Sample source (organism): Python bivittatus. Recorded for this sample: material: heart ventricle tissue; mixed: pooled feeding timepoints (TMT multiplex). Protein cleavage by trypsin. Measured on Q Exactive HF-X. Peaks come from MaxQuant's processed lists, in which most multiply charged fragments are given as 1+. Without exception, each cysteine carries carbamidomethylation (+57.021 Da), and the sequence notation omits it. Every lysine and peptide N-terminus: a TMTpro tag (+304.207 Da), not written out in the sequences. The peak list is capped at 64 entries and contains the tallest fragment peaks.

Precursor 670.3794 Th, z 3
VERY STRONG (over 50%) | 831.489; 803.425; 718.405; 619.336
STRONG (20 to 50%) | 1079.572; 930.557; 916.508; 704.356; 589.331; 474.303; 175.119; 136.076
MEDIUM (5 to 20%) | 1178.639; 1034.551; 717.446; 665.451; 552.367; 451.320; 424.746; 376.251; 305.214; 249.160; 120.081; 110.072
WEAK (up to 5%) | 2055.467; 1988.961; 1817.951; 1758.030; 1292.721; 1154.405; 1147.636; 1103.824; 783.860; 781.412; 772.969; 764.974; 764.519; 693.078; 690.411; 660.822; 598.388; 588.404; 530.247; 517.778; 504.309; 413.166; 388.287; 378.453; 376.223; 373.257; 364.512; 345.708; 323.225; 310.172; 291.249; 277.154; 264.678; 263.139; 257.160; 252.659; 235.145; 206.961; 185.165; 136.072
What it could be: {"AQDVLVYLVDDTVVR": "99%"}
Mods: only the fixed ones
Calculated mass: 2008.1165 Da
Share of listed intensity explained: 78%
Backbone bonds with an ion: 13 of 14
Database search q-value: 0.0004
Organism: Python bivittatus
Order not fixed by the main ion series: none
Matched peaks: [(136.076, "immonium Y"), (175.119, "y_1"), (235.145, "VY-CO internal"), (249.160, "YL-CO internal"), (257.160, "y_2-NH3"), (263.139, "VY internal"), (277.154, "YL internal"), (305.214, "cleaved tag"), (373.257, "y_3"), (376.223, "LVY internal"), (376.251, "b_1"), (474.303, "y_4"), (504.309, "b_2"), (589.331, "y_5"), (619.336, "b_3"), (690.411, "a_4"), (704.356, "y_6"), (718.405, "b_4"), (803.425, "y_7"), (831.489, "b_5"), (916.508, "y_8"), (930.557, "b_6"), (1079.572, "y_9"), (1178.639, "y_10")]